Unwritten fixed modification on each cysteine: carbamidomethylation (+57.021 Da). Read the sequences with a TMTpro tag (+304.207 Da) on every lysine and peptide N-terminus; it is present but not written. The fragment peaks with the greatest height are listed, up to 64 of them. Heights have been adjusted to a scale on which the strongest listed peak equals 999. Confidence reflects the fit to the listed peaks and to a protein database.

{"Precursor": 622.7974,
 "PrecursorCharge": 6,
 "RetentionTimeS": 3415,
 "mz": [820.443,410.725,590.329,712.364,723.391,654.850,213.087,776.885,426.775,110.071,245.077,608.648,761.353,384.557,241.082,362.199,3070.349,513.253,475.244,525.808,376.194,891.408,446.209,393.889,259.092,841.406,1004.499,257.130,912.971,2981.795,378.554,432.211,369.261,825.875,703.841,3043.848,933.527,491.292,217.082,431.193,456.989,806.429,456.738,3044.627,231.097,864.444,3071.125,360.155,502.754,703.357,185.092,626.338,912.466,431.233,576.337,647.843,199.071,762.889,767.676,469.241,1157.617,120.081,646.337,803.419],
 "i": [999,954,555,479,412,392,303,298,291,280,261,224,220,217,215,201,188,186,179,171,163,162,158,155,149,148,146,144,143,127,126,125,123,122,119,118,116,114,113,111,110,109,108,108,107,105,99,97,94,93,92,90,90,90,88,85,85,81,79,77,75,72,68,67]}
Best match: KDES[Phospho]EEDEEEPDFAVHSHLPPLHSNR
Confidence: very high
Not ruled out: none found
Mods: phosphorylation on S4 | Elemental formula: C145[13C]14H242N39[15N]4O58P | Monoisotopic mass: 3730.7398 Da | Precursor mass error: +0.3 ppm | Bonds covered: 16 of 25 | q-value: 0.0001 | Protein's organism: Mus musculus | Observed mass: 3730.741 Da | Residues the ladder does not order: S4-E6, P11-D12, F13-V15, S17-H18, S24-R26
Peak labels:
y3 +SNR	376.194
y4 +H	513.253
y4²⁺	257.130
y5 +L	626.338
y6 +P	723.391
y6²⁺	362.199
y7 +P	820.443
y7²⁺	410.725
y8 +L	933.527
y10 +SH	1157.617
y11²⁺ +H	647.843
y14²⁺ +FAV	806.429
y16²⁺ +PD	912.466
y16³⁺	608.648
b1²⁺ +K	369.261
b2²⁺ +D	426.775
b3²⁺ +E	491.292
b6²⁺ +S[Phospho]EE	703.841
b7²⁺ +D	761.353
b8²⁺ +E	825.875
y7-NH3	803.419
b4-H3PO4²⁺	525.808
b5-H3PO4²⁺	590.329
b6-H3PO4²⁺	654.850
b7-H3PO4²⁺	712.364
b8-H3PO4²⁺	776.885
b9-H3PO4²⁺	841.406
int PD-CO	185.092
int PD	213.087
int DE-CO	217.082
int EE-CO	231.097
int EE-H2O	241.082
int DE	245.077
int EE	259.092
int PDF	360.155
int PDFA	431.193
int HSHL	475.244
immonium H	110.071
immonium F	120.081
y16²⁺+i	912.971

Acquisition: Organism of origin: Mus musculus. Conditions of this sample: material: whole brain; time: postnatal day 21; extract: phosphopeptide immunoaffinity enrichment. The digest was prepared with trypsin. Acquisition details: instrument Orbitrap Fusion, fragmentation HCD.